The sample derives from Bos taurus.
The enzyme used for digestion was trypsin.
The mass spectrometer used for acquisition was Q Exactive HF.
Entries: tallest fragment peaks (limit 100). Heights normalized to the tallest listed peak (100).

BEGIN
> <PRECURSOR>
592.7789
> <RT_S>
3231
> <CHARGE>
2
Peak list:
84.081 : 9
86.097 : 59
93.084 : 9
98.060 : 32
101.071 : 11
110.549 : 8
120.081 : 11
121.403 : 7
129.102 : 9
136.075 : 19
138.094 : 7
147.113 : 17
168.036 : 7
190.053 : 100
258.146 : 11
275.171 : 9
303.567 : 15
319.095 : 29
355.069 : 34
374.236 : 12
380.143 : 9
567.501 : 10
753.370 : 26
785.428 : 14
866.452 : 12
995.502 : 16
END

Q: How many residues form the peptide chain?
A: The peptide has 9 residues.

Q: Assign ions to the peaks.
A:
immonium K-NH3 84.081
immonium L/I 86.097
immonium Q 101.071
y1-H2O 129.102
immonium Y 136.075
y1 147.113
b1 190.053
y2-NH3 258.146
y2 275.171
b2 319.095
y3 374.236
int. SEY 380.143
y6 753.370
y7 866.452
y8 995.502

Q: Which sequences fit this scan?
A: [+42.0106]-M[+15.9949]ELSEYVQK
Confidence: very strong

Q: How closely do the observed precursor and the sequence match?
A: The calculated m/z comes out at 592.7788, for an error of +0.1 ppm.

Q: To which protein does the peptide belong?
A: COMM domain-containing protein 3 (COMMD3, Q3SZ76), residues 1 to 9.

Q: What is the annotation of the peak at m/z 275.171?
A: m/z 275.171, ion y2, the last 2 residues (QK), charge 1+.

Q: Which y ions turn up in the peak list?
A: y1, y2, y3, y6, y7 and y8.